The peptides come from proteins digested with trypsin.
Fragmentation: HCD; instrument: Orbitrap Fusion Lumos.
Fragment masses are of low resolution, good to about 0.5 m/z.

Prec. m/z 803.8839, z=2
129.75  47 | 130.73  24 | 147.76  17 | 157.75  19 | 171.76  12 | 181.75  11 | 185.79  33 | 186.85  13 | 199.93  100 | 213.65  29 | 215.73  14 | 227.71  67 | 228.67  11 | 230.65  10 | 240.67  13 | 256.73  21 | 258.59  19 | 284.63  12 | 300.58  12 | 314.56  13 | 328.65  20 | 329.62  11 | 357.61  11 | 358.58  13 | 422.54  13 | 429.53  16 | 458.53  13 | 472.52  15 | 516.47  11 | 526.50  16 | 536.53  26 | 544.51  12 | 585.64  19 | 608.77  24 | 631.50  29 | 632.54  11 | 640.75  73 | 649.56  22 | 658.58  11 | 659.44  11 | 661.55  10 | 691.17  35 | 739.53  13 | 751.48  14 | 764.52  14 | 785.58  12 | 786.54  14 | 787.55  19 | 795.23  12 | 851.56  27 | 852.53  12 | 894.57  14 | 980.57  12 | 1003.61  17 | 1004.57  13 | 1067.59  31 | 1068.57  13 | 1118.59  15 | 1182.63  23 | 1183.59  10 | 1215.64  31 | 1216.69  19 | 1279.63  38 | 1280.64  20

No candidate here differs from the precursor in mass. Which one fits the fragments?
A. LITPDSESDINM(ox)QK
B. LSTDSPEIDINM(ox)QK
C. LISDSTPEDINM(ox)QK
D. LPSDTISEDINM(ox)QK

LITPDSESDINM(ox)QK, option A. Matched b and y ions stand at 12 for A, 4 for B, 8 for C and 5 for D.

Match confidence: almost certain, 99%
Ions assigned:
mz,ion
422.54,y3
536.53,y4
631.50,y5-H2O or y11-H2O 2+
640.75,y11 2+
649.56,y5
691.17,y12 2+
764.52,y6
795.23,p-H2O 2+
851.56,y7
852.53,y7 isotope
980.57,y8
1067.59,y9
1068.57,y9 isotope
1182.63,y10
1183.59,y10 isotope
1279.63,y11
1280.64,y11 isotope